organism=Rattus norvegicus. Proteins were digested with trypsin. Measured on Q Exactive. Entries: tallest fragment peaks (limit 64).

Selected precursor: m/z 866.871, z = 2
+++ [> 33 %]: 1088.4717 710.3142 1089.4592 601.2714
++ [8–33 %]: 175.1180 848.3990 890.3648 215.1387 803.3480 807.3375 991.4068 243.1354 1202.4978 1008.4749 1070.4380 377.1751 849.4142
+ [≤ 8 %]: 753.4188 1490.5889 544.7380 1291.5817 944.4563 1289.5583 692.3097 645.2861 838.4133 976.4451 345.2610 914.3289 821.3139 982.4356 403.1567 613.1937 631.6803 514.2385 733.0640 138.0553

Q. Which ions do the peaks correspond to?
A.
175.1180: y1
377.1751: y3
514.2385: y4
601.2714: y5
890.3648: y8
991.4068: y9
1088.4717: y10
544.7380: y10^2+
1202.4978: y11
1289.5583: y12
1490.5889: y15
243.1354: b2
645.2861: b7
1070.4380: y10-H2O
215.1387: a2

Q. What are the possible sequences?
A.
  LESGGSNPTSSDSHSDR, 0.99

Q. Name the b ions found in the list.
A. b2 and b7.

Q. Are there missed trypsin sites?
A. None.

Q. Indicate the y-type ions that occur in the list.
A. y1, y3, y4, y5, y8, y9, y10, y11, y12 and y15.